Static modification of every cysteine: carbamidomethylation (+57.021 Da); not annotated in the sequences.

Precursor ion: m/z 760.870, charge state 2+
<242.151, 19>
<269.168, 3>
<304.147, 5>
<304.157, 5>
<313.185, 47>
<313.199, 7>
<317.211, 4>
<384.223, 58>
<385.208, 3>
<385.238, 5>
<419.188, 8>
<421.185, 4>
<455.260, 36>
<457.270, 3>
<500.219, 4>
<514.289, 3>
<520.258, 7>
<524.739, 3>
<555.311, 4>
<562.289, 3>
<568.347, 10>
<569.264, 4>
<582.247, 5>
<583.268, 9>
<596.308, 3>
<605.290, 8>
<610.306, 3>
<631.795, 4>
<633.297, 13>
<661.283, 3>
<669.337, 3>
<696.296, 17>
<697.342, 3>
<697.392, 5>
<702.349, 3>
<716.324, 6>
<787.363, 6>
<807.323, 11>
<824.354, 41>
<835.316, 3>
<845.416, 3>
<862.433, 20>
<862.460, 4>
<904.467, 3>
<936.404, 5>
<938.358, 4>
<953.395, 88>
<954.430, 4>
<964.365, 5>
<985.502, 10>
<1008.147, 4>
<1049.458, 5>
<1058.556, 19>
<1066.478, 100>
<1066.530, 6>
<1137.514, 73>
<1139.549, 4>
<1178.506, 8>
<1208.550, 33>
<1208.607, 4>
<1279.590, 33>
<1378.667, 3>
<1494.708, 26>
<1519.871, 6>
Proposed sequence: [Carbamyl]-VVAAAIEQNYDER (confidence 0.90)
Bond coverage: 11 of 12; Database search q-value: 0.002; From protein: Proline--tRNA ligase (proS, Q8X8W2); Taxon: Escherichia coli
Annotated peaks: 1066.478 y8; 953.395 y7; 1137.514 y9; 384.223 b4; 313.185 b3; 824.354 y6; 455.260 b5; 1279.590 y11; 1208.550 y10; 242.151 b2; 696.296 y5; 807.323 y6-NH3; 568.347 b6; 419.188 y3; 582.247 y4; 697.392 b7; 1049.458 y8-NH3; 304.157 y2; 569.264 y9++; 631.795 y11-NH3++; 1378.667 y12; 524.739 y8-H2O++; 385.208 internal-AAIE

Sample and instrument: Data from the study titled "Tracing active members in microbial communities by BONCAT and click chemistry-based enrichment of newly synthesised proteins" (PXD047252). Species listed for the study: Saccharomyces cerevisiae and Escherichia coli str. K-12 substr. W3110. The study develops a workflow to enrich newly synthesised proteins labelled by BONCAT (azidohomoalanine) using click chemistry and streptavidin affinity capture for metaproteomics. It was tested on a mixture of AHA-labelled E. coli shifted from glucose to lactose and unlabelled yeast. It was then applied to a laboratory biogas reactor community shifted from glucose to ethanol. Conditions of this sample: extract: newly synthesised protein eluate (amino acid-blocked streptavidin beads). Digestion enzyme: trypsin. What were the spectra measured on? Bruker Daltonics timsTOF series.